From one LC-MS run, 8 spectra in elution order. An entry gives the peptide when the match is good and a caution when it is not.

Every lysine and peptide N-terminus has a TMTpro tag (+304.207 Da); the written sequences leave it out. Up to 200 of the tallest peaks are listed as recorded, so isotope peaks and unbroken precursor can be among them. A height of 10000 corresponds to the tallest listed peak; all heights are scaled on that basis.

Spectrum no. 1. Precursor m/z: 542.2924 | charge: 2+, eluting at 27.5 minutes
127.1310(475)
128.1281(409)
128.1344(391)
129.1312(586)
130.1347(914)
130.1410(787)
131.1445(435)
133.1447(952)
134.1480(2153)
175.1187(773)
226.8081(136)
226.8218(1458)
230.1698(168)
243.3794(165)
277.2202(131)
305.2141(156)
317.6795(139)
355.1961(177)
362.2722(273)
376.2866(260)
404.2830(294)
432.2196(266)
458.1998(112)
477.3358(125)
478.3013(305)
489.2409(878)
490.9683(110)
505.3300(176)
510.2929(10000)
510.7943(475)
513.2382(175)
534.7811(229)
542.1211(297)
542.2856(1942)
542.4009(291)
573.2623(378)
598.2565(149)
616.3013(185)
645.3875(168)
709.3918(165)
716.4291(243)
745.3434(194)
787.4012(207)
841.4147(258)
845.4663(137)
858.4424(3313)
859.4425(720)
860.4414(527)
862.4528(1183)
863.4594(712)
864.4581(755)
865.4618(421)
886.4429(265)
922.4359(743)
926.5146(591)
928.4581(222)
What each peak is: p-CH4SO^2 510.2929, tag reporter 134.1480, tag reporter 133.1447, tag reporter 130.1347, tag reporter 130.1410, y1 175.1187, tag reporter 129.1312, tag reporter 127.1310, p-CH4SO^2 13C 510.7943, tag reporter 131.1445, tag reporter 128.1281, tag reporter 128.1344, b1 404.2830, y4 432.2196, a1 376.2866, b5-CH4SO 716.4291, y6-CH4SO 616.3013, b2 505.3300, b4-CH4SO 645.3875, b4 709.3918, whole tag 305.2141, b6-CH4SO 845.4663, a2 477.3358
Ranking: {"VTM[Oxidation]GAER": "strong, 90%"}
Calculated mass: 1082.5715 Da | Intensity explained: 54%

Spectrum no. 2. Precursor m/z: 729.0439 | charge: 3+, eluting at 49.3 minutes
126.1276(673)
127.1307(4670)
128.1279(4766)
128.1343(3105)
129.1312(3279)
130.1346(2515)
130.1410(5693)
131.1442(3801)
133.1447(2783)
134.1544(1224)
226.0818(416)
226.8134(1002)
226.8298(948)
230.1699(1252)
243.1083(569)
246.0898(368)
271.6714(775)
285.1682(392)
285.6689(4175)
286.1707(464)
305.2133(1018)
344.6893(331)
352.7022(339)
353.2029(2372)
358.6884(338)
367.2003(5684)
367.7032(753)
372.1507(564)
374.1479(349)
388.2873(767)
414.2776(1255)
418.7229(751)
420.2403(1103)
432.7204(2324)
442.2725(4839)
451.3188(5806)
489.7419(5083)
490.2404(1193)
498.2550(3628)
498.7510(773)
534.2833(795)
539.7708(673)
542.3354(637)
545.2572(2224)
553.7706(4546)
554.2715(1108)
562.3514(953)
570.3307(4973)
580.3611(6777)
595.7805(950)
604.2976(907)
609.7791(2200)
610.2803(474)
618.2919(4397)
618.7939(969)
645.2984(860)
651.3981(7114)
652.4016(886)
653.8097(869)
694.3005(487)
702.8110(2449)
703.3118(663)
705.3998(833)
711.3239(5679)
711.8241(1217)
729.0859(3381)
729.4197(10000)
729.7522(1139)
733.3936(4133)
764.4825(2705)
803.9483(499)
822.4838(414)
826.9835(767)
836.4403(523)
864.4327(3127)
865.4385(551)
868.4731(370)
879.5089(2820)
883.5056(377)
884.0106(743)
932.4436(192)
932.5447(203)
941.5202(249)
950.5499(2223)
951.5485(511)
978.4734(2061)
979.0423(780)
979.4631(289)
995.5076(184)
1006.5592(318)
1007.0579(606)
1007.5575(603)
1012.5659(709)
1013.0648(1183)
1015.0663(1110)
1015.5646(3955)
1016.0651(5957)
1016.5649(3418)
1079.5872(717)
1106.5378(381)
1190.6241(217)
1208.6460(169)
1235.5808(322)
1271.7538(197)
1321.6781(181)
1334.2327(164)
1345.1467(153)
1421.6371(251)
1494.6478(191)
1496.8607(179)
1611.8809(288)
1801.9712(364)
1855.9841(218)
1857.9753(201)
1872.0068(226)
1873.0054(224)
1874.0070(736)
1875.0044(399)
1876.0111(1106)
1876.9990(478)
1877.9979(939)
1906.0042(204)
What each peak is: y3 651.3981, y2 580.3611, y1 451.3188, tag reporter 130.1410, b3^2 367.2003, b9^2 711.3239, b5^2 489.7419, b2 570.3307, b1 442.2725, tag reporter 128.1279, tag reporter 127.1307, b6^2 553.7706, b7^2 618.2919, b2^2 285.6689, b3 733.3936, tag reporter 131.1442, tag reporter 129.1312, b4 864.4327, tag reporter 128.1343, y5 879.5089, tag reporter 133.1447, y4 764.4825, tag reporter 130.1346, b9-NH3^2 702.8110, b4^2 432.7204, b6-NH3^2 545.2572, y6 950.5499, b7-NH3^2 609.7791, b5 978.4734, a1 414.2776, tag reporter 134.1544, b9^2 13C 711.8241, b5^2 13C 490.2404, b6^2 13C 554.2715, whole tag 305.2133, b7^2 13C 618.7939, y2-H2O 562.3514, y3 13C 652.4016, b8^2 653.8097, b8-NH3^2 645.2984, a3 705.3998, b3^2 13C 367.7032, y7 1079.5872, tag reporter 126.1276, b9-NH3^2 13C 703.3118, a2 542.3354, NQ internal 243.1083, NQE internal 372.1507, b4 13C 865.4385, a4 836.4403, y6 13C 951.5485, b7-NH3^2 13C 610.2803, b2^2 13C 286.1707, b6 1106.5378, MN internal 246.0898, MNQ internal 374.1479, b3-NH3^2 358.6884, b7 1235.5808, b9 1421.6371, y8-NH3 1190.6241, y9 1321.6781
Ranking: {"HQYMNQEADLAEK": "very strong, 99%"}
Calculated mass: 2184.1130 Da | Intensity explained: 69%

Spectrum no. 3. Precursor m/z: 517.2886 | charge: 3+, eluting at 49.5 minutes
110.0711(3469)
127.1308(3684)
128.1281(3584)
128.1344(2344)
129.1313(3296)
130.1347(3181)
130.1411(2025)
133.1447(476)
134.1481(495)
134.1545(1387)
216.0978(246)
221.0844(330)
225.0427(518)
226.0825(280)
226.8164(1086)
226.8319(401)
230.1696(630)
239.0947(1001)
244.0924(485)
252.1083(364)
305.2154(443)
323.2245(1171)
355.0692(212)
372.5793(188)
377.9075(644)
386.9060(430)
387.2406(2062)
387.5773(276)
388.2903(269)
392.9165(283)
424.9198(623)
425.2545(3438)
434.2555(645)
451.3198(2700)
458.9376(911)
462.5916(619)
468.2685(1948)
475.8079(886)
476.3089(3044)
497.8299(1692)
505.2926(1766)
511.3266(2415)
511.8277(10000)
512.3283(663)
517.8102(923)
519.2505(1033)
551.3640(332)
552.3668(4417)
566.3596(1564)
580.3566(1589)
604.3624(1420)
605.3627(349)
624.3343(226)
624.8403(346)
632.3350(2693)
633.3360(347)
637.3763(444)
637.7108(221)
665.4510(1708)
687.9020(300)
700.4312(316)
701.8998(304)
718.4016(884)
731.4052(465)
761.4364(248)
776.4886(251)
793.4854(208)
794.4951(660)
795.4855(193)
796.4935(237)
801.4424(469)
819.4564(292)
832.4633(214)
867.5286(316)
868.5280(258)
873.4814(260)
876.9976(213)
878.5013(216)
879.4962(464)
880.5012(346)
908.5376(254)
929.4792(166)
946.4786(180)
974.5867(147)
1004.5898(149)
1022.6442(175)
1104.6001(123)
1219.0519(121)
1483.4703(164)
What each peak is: tag reporter 127.1308, tag reporter 128.1281, tag reporter 129.1313, tag reporter 130.1347, y5 632.3350, tag reporter 128.1344, tag reporter 130.1411, b2 505.2926, b3 604.3624, tag reporter 134.1545, y4 519.2505, b4 718.4016, b1 434.2555, tag reporter 134.1481, tag reporter 133.1447, b5-H2O 801.4424, y6 731.4052, whole tag 305.2154, b3 13C 605.3627, y5 13C 633.3360, b5 819.4564, y7 832.4633, y8 946.4786, y8-NH3 929.4792
Ranking: {"EAVNTVITNER": "strong, 90%"}
Calculated mass: 1548.8432 Da | Intensity explained: 34%

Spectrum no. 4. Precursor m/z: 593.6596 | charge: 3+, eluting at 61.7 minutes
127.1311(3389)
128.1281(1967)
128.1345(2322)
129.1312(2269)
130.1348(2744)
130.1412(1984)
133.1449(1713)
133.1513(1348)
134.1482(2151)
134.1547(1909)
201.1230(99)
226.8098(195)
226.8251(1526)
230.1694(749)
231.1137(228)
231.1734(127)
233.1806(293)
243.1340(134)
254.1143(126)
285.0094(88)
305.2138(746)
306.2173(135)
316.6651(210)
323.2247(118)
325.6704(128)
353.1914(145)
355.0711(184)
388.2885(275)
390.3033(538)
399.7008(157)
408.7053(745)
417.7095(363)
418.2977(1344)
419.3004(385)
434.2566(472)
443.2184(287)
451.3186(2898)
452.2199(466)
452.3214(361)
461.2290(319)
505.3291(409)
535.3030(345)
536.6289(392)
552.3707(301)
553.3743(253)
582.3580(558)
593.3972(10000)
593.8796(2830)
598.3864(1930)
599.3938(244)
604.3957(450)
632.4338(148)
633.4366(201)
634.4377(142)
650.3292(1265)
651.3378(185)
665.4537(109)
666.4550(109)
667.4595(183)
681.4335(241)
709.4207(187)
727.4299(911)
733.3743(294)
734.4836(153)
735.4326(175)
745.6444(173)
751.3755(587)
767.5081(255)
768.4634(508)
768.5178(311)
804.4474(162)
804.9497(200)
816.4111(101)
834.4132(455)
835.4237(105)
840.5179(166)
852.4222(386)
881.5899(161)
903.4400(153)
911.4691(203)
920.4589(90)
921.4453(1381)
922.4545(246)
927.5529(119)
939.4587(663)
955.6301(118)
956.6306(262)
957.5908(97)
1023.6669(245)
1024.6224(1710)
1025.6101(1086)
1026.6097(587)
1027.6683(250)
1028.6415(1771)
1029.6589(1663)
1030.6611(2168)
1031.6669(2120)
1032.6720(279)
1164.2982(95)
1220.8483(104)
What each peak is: tag reporter 127.1311, y1 451.3186, tag reporter 130.1348, tag reporter 128.1345, tag reporter 129.1312, tag reporter 134.1482, tag reporter 130.1412, tag reporter 128.1281, y2 598.3864, tag reporter 134.1547, tag reporter 133.1449, b6-H2O 921.4453, tag reporter 133.1513, b3 650.3292, y3 727.4299, whole tag 305.2138, b6 939.4587, b4 751.3755, b1 434.2566, b5-H2O 834.4132, b5 852.4222, y1 13C 452.3214, b2 535.3030, b4-H2O 733.3743, b6-H2O 13C 922.4545, y2 13C 599.3938, y3-H2O 709.4207, b3 13C 651.3378, y4 840.5179, whole tag 13C 306.2173, y5 927.5529, b5-H2O 13C 835.4237
Ranking: {"ETDTTSLEFK": "very strong, 99%"}
Calculated mass: 1777.9595 Da | Intensity explained: 47%

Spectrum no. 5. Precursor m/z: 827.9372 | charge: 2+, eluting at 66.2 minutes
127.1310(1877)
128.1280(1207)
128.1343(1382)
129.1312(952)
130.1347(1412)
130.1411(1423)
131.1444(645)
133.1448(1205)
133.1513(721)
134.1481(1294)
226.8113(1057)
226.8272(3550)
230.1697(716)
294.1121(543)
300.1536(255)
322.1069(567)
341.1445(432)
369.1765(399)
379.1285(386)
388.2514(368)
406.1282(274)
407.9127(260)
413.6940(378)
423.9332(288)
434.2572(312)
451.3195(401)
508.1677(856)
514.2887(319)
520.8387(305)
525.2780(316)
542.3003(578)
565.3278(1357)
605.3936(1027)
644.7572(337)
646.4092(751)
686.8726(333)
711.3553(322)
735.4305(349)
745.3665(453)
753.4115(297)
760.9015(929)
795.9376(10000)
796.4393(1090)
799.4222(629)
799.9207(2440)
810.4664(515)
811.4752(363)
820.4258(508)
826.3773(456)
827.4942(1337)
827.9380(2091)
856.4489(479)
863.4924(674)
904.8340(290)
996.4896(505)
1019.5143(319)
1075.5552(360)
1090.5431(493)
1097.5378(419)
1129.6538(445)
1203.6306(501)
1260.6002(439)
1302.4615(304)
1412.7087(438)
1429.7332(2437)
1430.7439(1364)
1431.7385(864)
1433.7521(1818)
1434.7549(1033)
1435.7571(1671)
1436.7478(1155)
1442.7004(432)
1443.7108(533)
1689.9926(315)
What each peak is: p-CH4SO^2 795.9376, p^2 827.9380, tag reporter 127.1310, tag reporter 130.1411, tag reporter 130.1347, tag reporter 128.1343, b2 565.3278, tag reporter 134.1481, tag reporter 128.1280, tag reporter 133.1448, p-CH4SO^2 13C 796.4393, tag reporter 129.1312, tag reporter 133.1513, b5-CH4SO 863.4924, tag reporter 131.1444, b4 799.4222, y5 542.3003, y10 1203.6306, y9 1090.5431, y7 856.4489, y6-NH3 711.3553, y8 1019.5143, y5-NH3 525.2780
Ranking: {"M[Oxidation]LAYQWPGNVR": "strong, 90%"}
Calculated mass: 1653.8622 Da | Intensity explained: 46%
Another precursor seems to contribute: ELVGEENFYTGIAHGEQER (3+), giving b3 646.4092, y7 826.3773, y9 996.4896, b7 1075.5552, y10 1097.5378, y11 1260.6002

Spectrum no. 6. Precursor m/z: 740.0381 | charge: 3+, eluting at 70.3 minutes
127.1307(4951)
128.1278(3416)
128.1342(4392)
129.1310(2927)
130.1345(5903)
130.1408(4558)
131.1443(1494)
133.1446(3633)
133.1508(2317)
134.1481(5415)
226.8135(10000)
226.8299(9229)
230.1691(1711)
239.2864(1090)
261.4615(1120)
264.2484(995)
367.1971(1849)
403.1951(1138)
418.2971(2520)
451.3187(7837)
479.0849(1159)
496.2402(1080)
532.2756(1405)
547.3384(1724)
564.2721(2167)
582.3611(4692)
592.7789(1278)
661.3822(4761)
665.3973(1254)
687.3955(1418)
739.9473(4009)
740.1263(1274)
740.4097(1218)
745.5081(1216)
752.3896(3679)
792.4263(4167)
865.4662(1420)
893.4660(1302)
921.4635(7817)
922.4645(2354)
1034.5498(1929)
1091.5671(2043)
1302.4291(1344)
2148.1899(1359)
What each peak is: y1 451.3187, b5 921.4635, tag reporter 130.1345, tag reporter 134.1481, tag reporter 127.1307, b3 661.3822, y2 582.3611, tag reporter 130.1408, tag reporter 128.1342, b4 792.4263, tag reporter 133.1446, tag reporter 128.1278, tag reporter 129.1310, b1 418.2971, b5 13C 922.4645, tag reporter 133.1508, y7^2 564.2721, b7 1091.5671, b6 1034.5498, b2 547.3384, tag reporter 131.1443, y7-CH4SO^2 532.2756, a5 893.4660, y8^2 592.7789, y3-CH4SO 665.3973
Ranking: {"LENMEIGPEGDM[Oxidation]MK": "very strong, 98%"}
Calculated mass: 2217.0977 Da | Intensity explained: 65%

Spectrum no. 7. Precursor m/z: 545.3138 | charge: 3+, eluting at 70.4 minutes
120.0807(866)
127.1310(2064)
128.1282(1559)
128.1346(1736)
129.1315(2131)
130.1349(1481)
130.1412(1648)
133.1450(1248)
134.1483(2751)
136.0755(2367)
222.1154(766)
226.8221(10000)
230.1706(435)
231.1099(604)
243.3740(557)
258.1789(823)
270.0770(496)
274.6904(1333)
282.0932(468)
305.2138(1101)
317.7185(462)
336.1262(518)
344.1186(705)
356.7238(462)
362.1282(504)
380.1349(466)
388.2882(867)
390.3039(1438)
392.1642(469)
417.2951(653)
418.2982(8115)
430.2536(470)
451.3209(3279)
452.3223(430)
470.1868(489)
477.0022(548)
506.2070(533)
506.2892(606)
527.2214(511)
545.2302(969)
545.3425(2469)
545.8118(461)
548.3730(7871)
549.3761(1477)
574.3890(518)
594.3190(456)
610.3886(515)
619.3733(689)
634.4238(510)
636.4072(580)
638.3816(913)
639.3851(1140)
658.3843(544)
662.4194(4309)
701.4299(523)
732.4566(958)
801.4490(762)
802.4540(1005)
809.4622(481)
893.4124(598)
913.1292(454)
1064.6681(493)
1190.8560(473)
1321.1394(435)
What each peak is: b1 418.2982, y2 548.3730, b3 662.4194, y1 451.3209, tag reporter 134.1483, imm(Y) 136.0755, tag reporter 129.1315, tag reporter 127.1310, tag reporter 128.1346, tag reporter 130.1412, tag reporter 128.1282, tag reporter 130.1349, y2 13C 549.3761, a1 390.3039, y2^2 274.6904, tag reporter 133.1450, whole tag 305.2138, imm(F) 120.0807, PFM[Oxidation]N internal 506.2070, a3 634.4238, b4 809.4622, PFM[Oxidation] internal 392.1642, y1 13C 452.3223
Ranking: {"IPFM[Oxidation]NYPK": "weak, 60%", "LPFM[Oxidation]NYPK": "very weak, 35%"}

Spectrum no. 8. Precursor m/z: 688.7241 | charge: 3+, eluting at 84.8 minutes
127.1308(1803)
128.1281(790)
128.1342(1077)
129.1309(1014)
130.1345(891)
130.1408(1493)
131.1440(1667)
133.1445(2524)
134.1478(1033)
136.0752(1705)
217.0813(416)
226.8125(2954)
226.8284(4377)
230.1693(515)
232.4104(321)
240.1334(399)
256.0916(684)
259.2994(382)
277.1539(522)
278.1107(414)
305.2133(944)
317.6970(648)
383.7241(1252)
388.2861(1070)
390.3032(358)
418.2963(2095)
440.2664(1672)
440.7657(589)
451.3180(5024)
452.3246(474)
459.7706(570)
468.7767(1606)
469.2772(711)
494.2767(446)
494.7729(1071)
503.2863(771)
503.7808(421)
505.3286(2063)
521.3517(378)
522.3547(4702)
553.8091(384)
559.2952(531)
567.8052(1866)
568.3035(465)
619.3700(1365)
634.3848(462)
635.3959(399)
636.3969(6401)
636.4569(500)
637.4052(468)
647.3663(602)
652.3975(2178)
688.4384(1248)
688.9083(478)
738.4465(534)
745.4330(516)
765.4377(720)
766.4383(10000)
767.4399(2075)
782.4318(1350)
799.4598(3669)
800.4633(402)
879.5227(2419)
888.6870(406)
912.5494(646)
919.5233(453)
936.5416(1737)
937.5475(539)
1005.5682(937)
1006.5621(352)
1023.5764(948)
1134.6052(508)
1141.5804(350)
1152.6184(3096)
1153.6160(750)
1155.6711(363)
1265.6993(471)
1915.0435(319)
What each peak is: b4 766.4383, y3 636.3969, y1 451.3180, y2 522.3547, y4 799.4598, b8 1152.6184, tag reporter 133.1445, b5 879.5227, b3 652.3975, b1 418.2963, b4 13C 767.4399, b2 505.3286, tag reporter 127.1308, b6 936.5416, imm(Y) 136.0752, tag reporter 131.1440, tag reporter 130.1408, y3-NH3 619.3700, y4-NH3 782.4318, tag reporter 128.1342, tag reporter 134.1478, tag reporter 129.1309, b7 1023.5764, whole tag 305.2133, b7-H2O 1005.5682, tag reporter 130.1345, tag reporter 128.1281, b8 13C 1153.6160, y5 912.5494, b6 13C 937.5475, a4 738.4465, LY internal 277.1539, b8-H2O 1134.6052, y1 13C 452.3246, b9 1265.6993, y3 13C 637.4052, b3-H2O 634.3848, b6-NH3 919.5233, SE internal 217.0813, YN internal 278.1107, y4 13C 800.4633, a1 390.3032
Ranking: {"LSFNLGSELYNAK": "very strong, 99%"}
Calculated mass: 2063.1548 Da | Intensity explained: 70%

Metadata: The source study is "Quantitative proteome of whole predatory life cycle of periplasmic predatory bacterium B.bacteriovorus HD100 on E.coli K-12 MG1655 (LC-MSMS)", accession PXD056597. Biological source: Bdellovibrio bacteriovorus HD100. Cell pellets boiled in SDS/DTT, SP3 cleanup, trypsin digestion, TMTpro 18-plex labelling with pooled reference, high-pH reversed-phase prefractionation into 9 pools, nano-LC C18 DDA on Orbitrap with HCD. Sample conditions: strain: HD100 and K-12 MG1655; material: cell pellet; genotype: wild type; medium: Ca/HEPES buffer. Digestion of the proteins employed trypsin. MS/MS acquired on Orbitrap Fusion Lumos.